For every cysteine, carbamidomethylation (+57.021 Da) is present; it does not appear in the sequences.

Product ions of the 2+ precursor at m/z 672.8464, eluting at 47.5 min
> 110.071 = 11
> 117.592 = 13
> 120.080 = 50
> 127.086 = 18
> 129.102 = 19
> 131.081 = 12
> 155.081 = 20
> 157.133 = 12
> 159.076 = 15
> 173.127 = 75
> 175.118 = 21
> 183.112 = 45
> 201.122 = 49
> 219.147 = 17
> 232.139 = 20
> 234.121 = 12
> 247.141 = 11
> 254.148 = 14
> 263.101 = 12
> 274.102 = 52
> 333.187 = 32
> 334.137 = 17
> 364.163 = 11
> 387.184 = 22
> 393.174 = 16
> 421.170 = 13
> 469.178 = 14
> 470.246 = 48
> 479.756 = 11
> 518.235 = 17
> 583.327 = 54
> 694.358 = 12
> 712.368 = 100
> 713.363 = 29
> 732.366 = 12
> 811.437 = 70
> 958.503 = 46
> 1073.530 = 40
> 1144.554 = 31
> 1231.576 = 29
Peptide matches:
  ISADFVELHTGR: 99%
Modifications: none
Molecular formula: C59H93N17O19
Calculated mass: 1343.6834 Da
Error: -3.8 ppm
Bonds covered: 10 of 11
Ions assigned:
> 110.071 = 11 <imm H>
> 117.592 = 13 <n/a>
> 120.080 = 50 <imm F>
> 127.086 = 18 <n/a>
> 129.102 = 19 <n/a>
> 131.081 = 12 <int. SA-CO>
> 155.081 = 20 <n/a>
> 157.133 = 12 <n/a>
> 159.076 = 15 <int. SA>
> 173.127 = 75 <a2+>
> 175.118 = 21 <y1+>
> 183.112 = 45 <b2-H2O+>
> 201.122 = 49 <b2+>
> 219.147 = 17 <int. FV-CO>
> 232.139 = 20 <y2+>
> 234.121 = 12 <n/a>
> 247.141 = 11 <int. FV>
> 254.148 = 14 <b3-H2O+>
> 263.101 = 12 <int. DF>
> 274.102 = 52 <int. SAD>
> 333.187 = 32 <y3+>
> 334.137 = 17 <int. ADF>
> 364.163 = 11 <n/a>
> 387.184 = 22 <b4+>
> 393.174 = 16 <n/a>
> 421.170 = 13 <int. SADF>
> 469.178 = 14 <n/a>
> 470.246 = 48 <y4+>
> 479.756 = 11 <y8++>
> 518.235 = 17 <n/a>
> 583.327 = 54 <y5+>
> 694.358 = 12 <y6-H2O+>
> 712.368 = 100 <y6+>
> 713.363 = 29 <n/a>
> 732.366 = 12 <n/a>
> 811.437 = 70 <y7+>
> 958.503 = 46 <y8+>
> 1073.530 = 40 <y9+>
> 1144.554 = 31 <n/a>
> 1231.576 = 29 <n/a>

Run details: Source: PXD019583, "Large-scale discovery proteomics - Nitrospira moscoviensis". Biological source: Nitrospira moscoviensis. Experimental condition: run type: fraction series; strain: M-1; genome: NZ_CP011801.1; material: cells; medium: NOB mineral salts medium with nitrite; setting: membrane bioreactor, steady state; extract: soluble protein fraction, high pH reversed-phase fractionated; fraction: high pH fraction 5. Digestion enzyme: trypsin. Source instrument: Q Exactive.